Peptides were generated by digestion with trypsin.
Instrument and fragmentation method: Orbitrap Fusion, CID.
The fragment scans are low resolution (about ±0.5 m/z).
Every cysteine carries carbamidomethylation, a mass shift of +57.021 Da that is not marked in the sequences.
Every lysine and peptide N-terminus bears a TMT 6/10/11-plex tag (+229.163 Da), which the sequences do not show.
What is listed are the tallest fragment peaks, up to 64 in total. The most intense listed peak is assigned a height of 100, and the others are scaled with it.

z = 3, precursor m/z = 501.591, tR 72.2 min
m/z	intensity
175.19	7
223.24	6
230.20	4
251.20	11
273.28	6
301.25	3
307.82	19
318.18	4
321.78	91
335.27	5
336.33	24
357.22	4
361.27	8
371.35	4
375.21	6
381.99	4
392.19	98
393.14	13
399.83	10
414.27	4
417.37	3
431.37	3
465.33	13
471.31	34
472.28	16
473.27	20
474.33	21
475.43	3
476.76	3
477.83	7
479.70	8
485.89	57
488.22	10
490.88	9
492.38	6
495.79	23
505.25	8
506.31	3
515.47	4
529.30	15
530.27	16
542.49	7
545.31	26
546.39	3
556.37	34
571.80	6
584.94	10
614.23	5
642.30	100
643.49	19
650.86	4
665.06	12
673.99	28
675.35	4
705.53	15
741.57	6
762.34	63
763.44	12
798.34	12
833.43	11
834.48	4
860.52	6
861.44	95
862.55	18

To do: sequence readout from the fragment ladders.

In neutral form, the 3+ precursor at m/z 501.591 has a mass of 1501.751 Da.

y series, read from the C-terminus, starting from water plus a proton (19.018):
y1 175.19: +156.17 = R
y2 335.27: +160.08 = C(+57.02)
y3 392.19: +56.92 = G
y4 505.25: +113.06 = L/I
y5 642.30: +137.05 = H
y? 798.34: +156.04 = a gap that could be R, or G + V
Last y -> MH+ (whole peptide): 704.42 = a gap of unknown composition

The b series is read from the N-terminus and starts from a proton (1.007):
b1 361.27: +360.26 = M with the terminal +229.16
b2 474.33: +113.06 = L/I
b3 545.31: +70.98 = A
b5 762.34: +217.03 = a gap that could be C(+57.02) + G
b6 861.44: +99.10 = V

Given the precursor mass, the b ion at 545.31 and the y ion at 798.34 break bonds that are 160.12 apart: C(+57.02)
Given the precursor mass, the b ion at 762.34 and the y ion at 798.34 break bonds that are 56.91 apart: G

The peptide assignment is MLACGVHLGCR, for which the calculated mass is 1501.752 Da. Note that the steps do not separate L from I.

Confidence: very strong, 99%
Peak annotations:
175.19  y1
321.78  y5++
335.27  y2
361.27  b1
371.35  y6++
392.19  y3
393.14  y3 isotope
399.83  y7++
431.37  b6++
474.33  b2
475.43  b2 isotope
479.70  y8++
488.22  y4-NH3
490.88  b7-H2O++
495.79  prec-H2O+++
505.25  y4
506.31  y4 isotope
515.47  y9++
545.31  b3
546.39  b3 isotope
556.37  b8++
571.80  y10++
584.94  b9++
642.30  y5
643.49  y5 isotope
665.06  b10++
762.34  b5
763.44  b5 isotope
798.34  y7
861.44  b6
862.55  b6 isotope